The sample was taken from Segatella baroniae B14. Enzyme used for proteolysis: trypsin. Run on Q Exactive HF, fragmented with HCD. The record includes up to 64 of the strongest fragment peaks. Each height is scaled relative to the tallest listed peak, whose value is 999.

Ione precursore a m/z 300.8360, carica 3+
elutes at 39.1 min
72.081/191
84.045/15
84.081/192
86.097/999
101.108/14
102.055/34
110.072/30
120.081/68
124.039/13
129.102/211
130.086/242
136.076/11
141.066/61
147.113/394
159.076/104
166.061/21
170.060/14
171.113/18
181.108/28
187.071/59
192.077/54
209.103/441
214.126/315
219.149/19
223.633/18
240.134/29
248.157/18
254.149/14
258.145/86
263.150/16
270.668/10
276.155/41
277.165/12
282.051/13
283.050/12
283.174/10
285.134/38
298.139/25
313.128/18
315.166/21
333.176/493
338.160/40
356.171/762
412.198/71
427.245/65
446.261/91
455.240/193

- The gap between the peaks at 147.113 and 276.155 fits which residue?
  Gap of 129.042 observed, consistent with residue mass 129.043 for glutamate (E).

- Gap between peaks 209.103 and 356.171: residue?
  It works out to 147.068, which fits phenylalanine (F) (residue mass 147.068).

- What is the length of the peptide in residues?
  Residue count: 8.

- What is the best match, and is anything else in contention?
  AHFVLGEK [0.99]

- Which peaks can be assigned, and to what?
  72.081 V immonium | 84.045 E-H2O immonium | 84.081 K-NH3 immonium | 86.097 L/I immonium | 101.108 K immonium | 102.055 E immonium | 110.072 H immonium | 120.081 F immonium | 129.102 y1-H2O | 130.086 y1-NH3 | 147.113 y1 | 159.076 int(GE-CO) | 171.113 int(LG) | 181.108 a2 | 187.071 int(GE) | 209.103 b2 | 223.633 y4²⁺ | 258.145 y2-H2O | 276.155 y2 | 285.134 int(HF) | 315.166 y3-H2O | 333.176 y3 | 338.160 b3-H2O | 356.171 b3 | 427.245 a4 | 446.261 y4 | 455.240 b4